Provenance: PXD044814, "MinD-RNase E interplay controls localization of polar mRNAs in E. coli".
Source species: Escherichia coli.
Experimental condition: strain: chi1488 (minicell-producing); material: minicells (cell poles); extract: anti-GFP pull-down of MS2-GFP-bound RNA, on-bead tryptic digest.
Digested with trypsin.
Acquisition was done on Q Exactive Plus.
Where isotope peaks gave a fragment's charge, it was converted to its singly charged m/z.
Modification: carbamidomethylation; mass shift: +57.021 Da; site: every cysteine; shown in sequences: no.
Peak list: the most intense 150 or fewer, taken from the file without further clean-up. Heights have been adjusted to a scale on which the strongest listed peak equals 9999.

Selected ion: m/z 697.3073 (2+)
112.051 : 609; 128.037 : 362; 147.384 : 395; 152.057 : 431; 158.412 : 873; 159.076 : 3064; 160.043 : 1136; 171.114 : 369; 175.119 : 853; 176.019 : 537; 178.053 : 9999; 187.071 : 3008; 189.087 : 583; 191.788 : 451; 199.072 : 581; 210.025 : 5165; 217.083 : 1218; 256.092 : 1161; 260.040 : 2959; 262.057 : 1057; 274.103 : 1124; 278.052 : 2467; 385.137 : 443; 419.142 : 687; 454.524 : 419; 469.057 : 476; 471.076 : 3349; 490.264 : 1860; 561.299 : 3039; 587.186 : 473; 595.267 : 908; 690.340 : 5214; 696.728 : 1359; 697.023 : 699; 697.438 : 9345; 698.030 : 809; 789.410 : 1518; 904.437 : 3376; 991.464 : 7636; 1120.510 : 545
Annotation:
y1: 175.119
y4: 490.264
y5: 561.299
y6: 690.340
y7: 789.410
y8: 904.437
y9: 991.464
y10: 1120.510
b2: 187.071
b3: 274.103
y11-H2O 2+: 595.267
b3-H2O: 256.092
b4-H2O: 385.137
a2: 159.076
internal SE-CO: 189.087
internal SE-H2O: 199.072
internal SE: 217.083
internal SESD: 419.142
Match: DASESDVEASLDR
ID confidence: 0.99
Modifications: none | Chemical formula: C54H88N16O27 | Cleavages seen: 9 of 12 | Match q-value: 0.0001 | Residues whose order the peaks leave open: D1-A2, S10-D12